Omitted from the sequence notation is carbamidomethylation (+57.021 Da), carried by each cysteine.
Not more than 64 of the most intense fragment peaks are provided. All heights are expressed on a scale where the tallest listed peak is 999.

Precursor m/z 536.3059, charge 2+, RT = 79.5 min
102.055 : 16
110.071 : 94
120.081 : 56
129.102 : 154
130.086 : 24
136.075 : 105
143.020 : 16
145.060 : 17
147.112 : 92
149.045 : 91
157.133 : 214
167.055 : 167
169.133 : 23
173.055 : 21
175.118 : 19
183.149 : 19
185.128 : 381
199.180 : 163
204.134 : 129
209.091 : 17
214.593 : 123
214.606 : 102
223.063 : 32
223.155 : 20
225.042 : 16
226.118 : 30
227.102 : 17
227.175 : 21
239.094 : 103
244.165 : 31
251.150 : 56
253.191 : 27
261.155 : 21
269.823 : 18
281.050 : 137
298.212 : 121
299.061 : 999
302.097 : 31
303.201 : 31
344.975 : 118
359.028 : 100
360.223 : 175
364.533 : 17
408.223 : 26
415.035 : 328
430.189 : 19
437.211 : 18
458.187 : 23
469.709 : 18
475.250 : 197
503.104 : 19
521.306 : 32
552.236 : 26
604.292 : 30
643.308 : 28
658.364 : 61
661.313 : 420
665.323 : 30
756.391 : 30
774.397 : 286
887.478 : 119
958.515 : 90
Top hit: IAIIGEN(deam)GVGK
Match confidence: 0.99
Chemical formula: C47H82N12O16; Share of listed intensity explained: 43%; Backbone bonds with an ion: 10 of 10; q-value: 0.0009; Measured neutral mass: 1070.597 Da
Marked peaks:
102.055 : 16 = imm. E
110.071 : 94 = ?
120.081 : 56 = ?
129.102 : 154 = y1-H2O
130.086 : 24 = y1-NH3
136.075 : 105 = ?
143.020 : 16 = ?
145.060 : 17 = ?
147.112 : 92 = y1
149.045 : 91 = ?
157.133 : 214 = a2
167.055 : 167 = ?
169.133 : 23 = ?
173.055 : 21 = ?
175.118 : 19 = ?
183.149 : 19 = ?
185.128 : 381 = b2
199.180 : 163 = ?
204.134 : 129 = y2
209.091 : 17 = ?
214.593 : 123 = ?
214.606 : 102 = ?
223.063 : 32 = ?
223.155 : 20 = ?
225.042 : 16 = ?
226.118 : 30 = ?
227.102 : 17 = ?
227.175 : 21 = ?
239.094 : 103 = ?
244.165 : 31 = ?
251.150 : 56 = ?
253.191 : 27 = ?
261.155 : 21 = ?
269.823 : 18 = ?
281.050 : 137 = ?
298.212 : 121 = b3
299.061 : 999 = ?
302.097 : 31 = internal GEN(deam)
303.201 : 31 = y3
344.975 : 118 = ?
359.028 : 100 = ?
360.223 : 175 = y4
364.533 : 17 = ?
408.223 : 26 = ?
415.035 : 328 = ?
430.189 : 19 = ?
437.211 : 18 = ?
458.187 : 23 = ?
469.709 : 18 = ?
475.250 : 197 = y5
503.104 : 19 = ?
521.306 : 32 = ?
552.236 : 26 = ?
604.292 : 30 = y6
643.308 : 28 = y7-H2O
658.364 : 61 = ?
661.313 : 420 = y7
665.323 : 30 = ?
756.391 : 30 = y8-H2O
774.397 : 286 = y8
887.478 : 119 = y9
958.515 : 90 = y10

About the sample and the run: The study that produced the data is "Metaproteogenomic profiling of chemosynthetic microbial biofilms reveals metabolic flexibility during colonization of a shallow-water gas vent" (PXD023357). Sample details: organism: microbial mat metagenome (Epsilon- and Gammaproteobacteria); material: filamentous microbial biofilm; setting: shallow-water marine gas vent, about 3 m depth; extract: total protein, Laemmli buffer and urea, in-gel trypsin digest; method: label-free nanoLC-MS/MS, C18, Q Exactive HF, data-dependent acquisition. The protease used was trypsin.